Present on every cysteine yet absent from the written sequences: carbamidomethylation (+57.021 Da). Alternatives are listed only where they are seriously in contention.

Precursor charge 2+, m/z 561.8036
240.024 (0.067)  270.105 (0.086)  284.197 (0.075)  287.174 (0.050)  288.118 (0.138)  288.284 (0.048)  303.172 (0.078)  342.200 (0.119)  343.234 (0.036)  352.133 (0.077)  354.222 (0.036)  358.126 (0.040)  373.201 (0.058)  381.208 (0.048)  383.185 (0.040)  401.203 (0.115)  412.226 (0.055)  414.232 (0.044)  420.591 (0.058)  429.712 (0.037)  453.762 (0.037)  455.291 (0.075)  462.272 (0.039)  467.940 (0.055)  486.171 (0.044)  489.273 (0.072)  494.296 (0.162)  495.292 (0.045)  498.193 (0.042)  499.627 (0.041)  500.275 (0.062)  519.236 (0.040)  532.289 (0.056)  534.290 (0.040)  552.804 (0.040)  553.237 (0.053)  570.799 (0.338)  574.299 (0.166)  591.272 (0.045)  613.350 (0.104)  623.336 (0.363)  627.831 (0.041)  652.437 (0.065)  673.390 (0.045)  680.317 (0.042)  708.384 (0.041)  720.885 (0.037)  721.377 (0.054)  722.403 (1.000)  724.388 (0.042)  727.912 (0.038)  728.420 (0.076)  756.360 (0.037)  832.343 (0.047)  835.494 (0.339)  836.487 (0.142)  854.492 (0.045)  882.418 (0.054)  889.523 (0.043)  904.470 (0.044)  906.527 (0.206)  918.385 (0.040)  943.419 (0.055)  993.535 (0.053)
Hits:
1) (ac)-SSAIVEIFSK: 75%
2) something else: 25%
Measured neutral mass: 1121.593 Da
Peaks accounted for:
270.105: b3-H2O
284.197: AIV internal
288.118: b3
303.172: y5-H2O++
342.200: IVE internal
381.208: y3
383.185: b4-H2O
401.203: b4
453.762: y8++
494.296: y4
500.275: b5
552.804: precursor-H2O++
623.336: y5
722.403: y6
724.388: b7-H2O
835.494: y7
906.527: y8

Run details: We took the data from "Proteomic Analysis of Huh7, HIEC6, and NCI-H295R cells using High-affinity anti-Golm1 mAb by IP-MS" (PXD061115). The sample is from Homo sapiens. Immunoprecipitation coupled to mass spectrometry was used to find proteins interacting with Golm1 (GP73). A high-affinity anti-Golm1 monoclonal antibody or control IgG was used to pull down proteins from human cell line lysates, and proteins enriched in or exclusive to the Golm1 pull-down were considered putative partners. Recorded for this sample: strain: HIEC-6; treatment: control IgG pull-down; extract: immunoprecipitation. For digestion, trypsin was used. For these measurements the instrument was Bruker Daltonics timsTOF series.